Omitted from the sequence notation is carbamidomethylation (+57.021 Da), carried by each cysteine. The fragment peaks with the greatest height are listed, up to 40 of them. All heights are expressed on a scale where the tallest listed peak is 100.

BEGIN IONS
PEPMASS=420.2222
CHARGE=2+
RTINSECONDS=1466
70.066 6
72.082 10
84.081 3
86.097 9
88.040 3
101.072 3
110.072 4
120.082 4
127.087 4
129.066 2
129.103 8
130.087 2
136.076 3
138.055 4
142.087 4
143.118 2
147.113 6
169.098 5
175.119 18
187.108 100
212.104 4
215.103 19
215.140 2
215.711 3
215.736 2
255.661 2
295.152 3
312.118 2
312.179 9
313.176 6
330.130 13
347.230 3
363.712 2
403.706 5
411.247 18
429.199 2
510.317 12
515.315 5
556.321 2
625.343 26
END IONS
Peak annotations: [(175.12, "y1 +R"), (312.18, "y2 +H"), (411.25, "y3 +V"), (510.32, "y4 +V"), (255.66, "y4++"), (625.34, "y5 +D"), (313.18, "y5++"), (215.10, "b2 +DV"), (330.13, "b3 +D"), (429.20, "b4 +V"), (295.15, "y2-NH3"), (312.12, "b3-H2O"), (88.04, "a1"), (187.11, "a2"), (72.08, "Imm-V"), (110.07, "Imm-H")]
Proposed sequence: DVDVVHR
Confidence in the match: 0.99
Mods: none | Molecular formula: C35H58N12O12 | Monoisotopic mass: 838.4297 Da | Error: +0.2 ppm | Share of listed intensity explained: 72% | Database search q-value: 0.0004 | Protein match: Annexin (Esi_0133_0048, D7FJE4) | Location: 38-44 | Precursor neutral mass: 838.430 Da | Order not fixed by the main ion series: D1-V2

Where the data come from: The sample material stems from Ectocarpus siliculosus. For digestion, trypsin was used. These are HCD spectra acquired on Q Exactive HF-X.